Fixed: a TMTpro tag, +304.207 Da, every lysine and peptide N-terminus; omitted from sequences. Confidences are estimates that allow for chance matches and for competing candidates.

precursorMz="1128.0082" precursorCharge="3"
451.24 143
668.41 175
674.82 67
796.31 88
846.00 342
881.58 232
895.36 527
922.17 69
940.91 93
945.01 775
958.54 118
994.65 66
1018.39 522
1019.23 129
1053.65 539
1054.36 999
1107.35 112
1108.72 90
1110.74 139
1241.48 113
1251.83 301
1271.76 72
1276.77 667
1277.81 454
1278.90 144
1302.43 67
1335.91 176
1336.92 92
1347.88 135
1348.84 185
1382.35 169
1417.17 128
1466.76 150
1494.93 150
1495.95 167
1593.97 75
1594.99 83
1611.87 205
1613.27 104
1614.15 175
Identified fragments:
451.24  y1
668.41  b7²⁺
674.82  y10²⁺
796.31  b10²⁺
846.00  b11²⁺
881.58  y5
895.36  b12²⁺
945.01  b13²⁺
994.65  y6
1018.39  b14²⁺
1053.65  b15²⁺
1108.72  y7
1276.77  y9
1277.81  y9 iso1
1335.91  b7
1336.92  b7 iso1
1347.88  y10
1417.17  b22²⁺ or y22-NH3²⁺
1466.76  b23²⁺
1494.93  y11
1495.95  y11 iso1
1593.97  y12
1594.99  y12 iso1
Sequence: VETGVLKPGTVVVFAPANITTEVK
Estimated probability: 99%
Chemical formula: C137[13C]21H264N30[15N]6O43; Calculated mass: 3381.0105 Da; Precursor mass error: -2.3 ppm; Matched intensity: 65%; Backbone bonds with an ion: 11 of 23; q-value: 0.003; Species: Drosophila melanogaster; Observed mass: 3381.003 Da; Residues the ladder does not order: V1-K7, P8-T10, P16-A17, T20-V23

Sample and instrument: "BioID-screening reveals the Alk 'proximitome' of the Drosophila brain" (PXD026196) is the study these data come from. This one is from Drosophila melanogaster. The study maps proteins in proximity to the receptor tyrosine kinase Alk in the Drosophila larval brain by in vivo proximity labelling with BirA*, TurboID and miniTurbo fused to endogenous Alk via CRISPR/Cas9 knock-in. Biotinylated proteins were enriched on streptavidin and quantified by multiplexed TMTpro LC-MS/MS against control brains. Streptavidin pull-down of biotinylated proteins from larval brains, on-bead LysC/trypsin digestion, TMTpro labelling, high-pH reversed-phase fractionation; nanoLC C18 on Orbitrap Fusion Lumos, data-dependent SPS-MS3 reporter quantitation. Experimental condition: material: larval brain; extract: streptavidin pull-down of biotinylated proteins. Proteins were proteolysed with trypsin. The peptide ions were fragmented by CID; the mass spectrometer was Orbitrap Fusion Lumos. Expect fragment mass errors of up to 0.5 m/z.